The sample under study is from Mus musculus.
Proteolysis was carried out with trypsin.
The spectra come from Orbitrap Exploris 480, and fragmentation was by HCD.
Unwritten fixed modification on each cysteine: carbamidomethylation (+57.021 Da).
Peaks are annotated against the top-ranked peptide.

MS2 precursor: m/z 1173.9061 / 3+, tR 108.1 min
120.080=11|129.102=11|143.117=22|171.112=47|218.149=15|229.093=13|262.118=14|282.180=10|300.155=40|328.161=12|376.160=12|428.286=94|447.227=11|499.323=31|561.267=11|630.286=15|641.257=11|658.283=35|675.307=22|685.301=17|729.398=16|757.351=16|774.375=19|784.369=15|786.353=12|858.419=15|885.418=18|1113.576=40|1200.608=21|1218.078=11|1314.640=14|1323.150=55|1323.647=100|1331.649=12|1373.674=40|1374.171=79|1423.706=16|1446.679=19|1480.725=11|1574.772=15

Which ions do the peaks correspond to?
y2 218.149
y4 428.286
y5 499.323
y11 1113.576
y12 1200.608
y13 1331.649
y14 1446.679
y15 1574.772
y23++ 1218.078
y25++ 1323.150
y26++ 1373.674
b2 171.112
b3 300.155
b4 447.227
b5 561.267
b6 675.307
b7 774.375
y1-H2O 129.102
b6-NH3 658.283
b7-NH3 757.351
a2 143.117
int NN 229.093
int FN 262.118
int APL 282.180
int NNV 328.161
int FNN 376.160
int PLSEEE 685.301
imm F 120.080
y25++ isotope 1323.647
y26++ isotope 1374.171

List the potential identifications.
VAEFNNVTPLSEEEVTSVKDMSPSAETEAPLAK (confidence 99%)

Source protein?
Microtubule-associated protein 4 (Map4, P27546), residues 496 to 528.